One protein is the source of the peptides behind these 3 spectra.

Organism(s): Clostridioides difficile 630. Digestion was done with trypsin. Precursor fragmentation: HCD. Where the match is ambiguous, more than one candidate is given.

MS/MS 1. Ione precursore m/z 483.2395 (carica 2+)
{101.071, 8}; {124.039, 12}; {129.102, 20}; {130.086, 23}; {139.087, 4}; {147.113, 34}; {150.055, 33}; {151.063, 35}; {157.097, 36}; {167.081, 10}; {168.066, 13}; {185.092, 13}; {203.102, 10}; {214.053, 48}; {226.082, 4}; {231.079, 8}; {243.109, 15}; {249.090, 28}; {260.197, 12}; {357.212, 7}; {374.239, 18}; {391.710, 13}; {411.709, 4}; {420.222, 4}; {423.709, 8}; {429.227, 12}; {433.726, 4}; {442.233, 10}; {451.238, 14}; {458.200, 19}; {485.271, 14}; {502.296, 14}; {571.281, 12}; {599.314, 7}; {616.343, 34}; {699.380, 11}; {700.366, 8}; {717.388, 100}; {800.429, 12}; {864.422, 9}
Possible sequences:
#1 TM(+15.99)TNQNIK, 0.99
Matched peaks: imm(Q) at 101.071; y1-18 at 129.102; y1-17 at 130.086; y1 at 147.113; b2-64 at 185.092; b2-18 at 231.079; internal NQ at 243.109; b2 at 249.090; y2 at 260.197; y3-17 at 357.212; y3 at 374.239; y7-18^2 at 423.709; prec-64^2 at 451.238; internal TNQN at 458.200; y4-17 at 485.271; y4 at 502.296; y5-17 at 599.314; y5 at 616.343; y6-18 at 699.380; y6-17 at 700.366; y6 at 717.388; y7-64 at 800.429; y7 at 864.422

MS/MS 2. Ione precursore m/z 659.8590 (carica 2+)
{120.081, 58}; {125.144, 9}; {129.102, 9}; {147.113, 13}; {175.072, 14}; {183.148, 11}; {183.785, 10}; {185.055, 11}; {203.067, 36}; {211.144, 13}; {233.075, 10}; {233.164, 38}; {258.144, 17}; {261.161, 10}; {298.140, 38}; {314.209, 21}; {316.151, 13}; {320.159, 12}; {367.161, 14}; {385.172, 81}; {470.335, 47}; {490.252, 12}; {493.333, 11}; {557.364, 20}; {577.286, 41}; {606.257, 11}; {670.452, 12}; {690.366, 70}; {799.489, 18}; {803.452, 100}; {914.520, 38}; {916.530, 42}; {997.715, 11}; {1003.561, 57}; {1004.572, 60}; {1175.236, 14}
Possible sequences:
#1 DSISILLSDVEK, 0.99
Matched peaks: y1-18 at 129.102; y1 at 147.113; a2 at 175.072; b2-18 at 185.055; b2 at 203.067; y2-18 at 258.144; b3-18 at 298.140; internal ISI at 314.209; b3 at 316.151; b4-18 at 385.172; y4 at 490.252; y5 at 577.286; y6 at 690.366; y7 at 803.452; y8 at 916.530; y9 at 1003.561; y9 M+1 at 1004.572

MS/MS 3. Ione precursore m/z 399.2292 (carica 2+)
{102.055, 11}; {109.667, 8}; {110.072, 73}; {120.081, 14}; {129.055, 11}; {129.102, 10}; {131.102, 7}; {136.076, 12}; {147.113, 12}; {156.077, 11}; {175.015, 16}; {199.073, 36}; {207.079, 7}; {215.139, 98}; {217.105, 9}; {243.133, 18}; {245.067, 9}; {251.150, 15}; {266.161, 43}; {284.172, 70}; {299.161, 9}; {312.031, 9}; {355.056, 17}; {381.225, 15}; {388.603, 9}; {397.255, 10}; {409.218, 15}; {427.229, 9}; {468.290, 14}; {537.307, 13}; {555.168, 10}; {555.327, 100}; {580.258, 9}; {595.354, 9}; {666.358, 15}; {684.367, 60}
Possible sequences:
#1 LESALHK, 0.99
Matched peaks: imm(E) at 102.055; imm(H) at 110.072; y1-18 at 129.102; y1 at 147.113; a2 at 215.139; b2 at 243.133; internal LH at 251.150; y2-18 at 266.161; y2 at 284.172; y3 at 397.255; internal SALH at 409.218; y4 at 468.290; y5-18 at 537.307; y5 at 555.327; y6-18 at 666.358; y6 at 684.367

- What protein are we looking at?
  Phage protein (CD630_09050, Q18A99).

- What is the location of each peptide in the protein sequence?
  DSISILLSDVEK (69-80), TMTNQNIK (265-272), LESALHK (487-493).

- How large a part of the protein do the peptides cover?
  5% of the sequence (27 out of 554 residues).